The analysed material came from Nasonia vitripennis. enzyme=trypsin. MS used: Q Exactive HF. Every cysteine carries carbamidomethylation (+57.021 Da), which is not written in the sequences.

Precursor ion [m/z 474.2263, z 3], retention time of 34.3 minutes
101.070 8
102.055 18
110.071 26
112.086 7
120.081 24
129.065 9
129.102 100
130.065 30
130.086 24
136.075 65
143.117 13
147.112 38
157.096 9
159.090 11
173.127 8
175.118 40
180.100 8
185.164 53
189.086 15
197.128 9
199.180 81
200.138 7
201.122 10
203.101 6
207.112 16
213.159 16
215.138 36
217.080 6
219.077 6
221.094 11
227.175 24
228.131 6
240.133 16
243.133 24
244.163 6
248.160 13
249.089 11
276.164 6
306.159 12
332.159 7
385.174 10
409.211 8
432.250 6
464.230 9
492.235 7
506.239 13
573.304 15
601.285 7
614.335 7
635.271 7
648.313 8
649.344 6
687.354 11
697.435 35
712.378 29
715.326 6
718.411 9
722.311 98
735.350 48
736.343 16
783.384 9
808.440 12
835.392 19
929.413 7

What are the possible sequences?
EKAYDVNHWMK [99%]

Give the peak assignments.
102.055 a1, 110.071 immonium H, 129.102 y1-H2O, 130.086 y1-NH3, 136.075 immonium Y, 147.112 y1, 159.090 immonium W, 240.133 b2-H2O, 464.230 y3, 492.235 b4, 601.285 y4, 715.326 y5, 929.413 y7

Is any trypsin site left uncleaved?
Missed cleavages: 1; C-terminal to K2.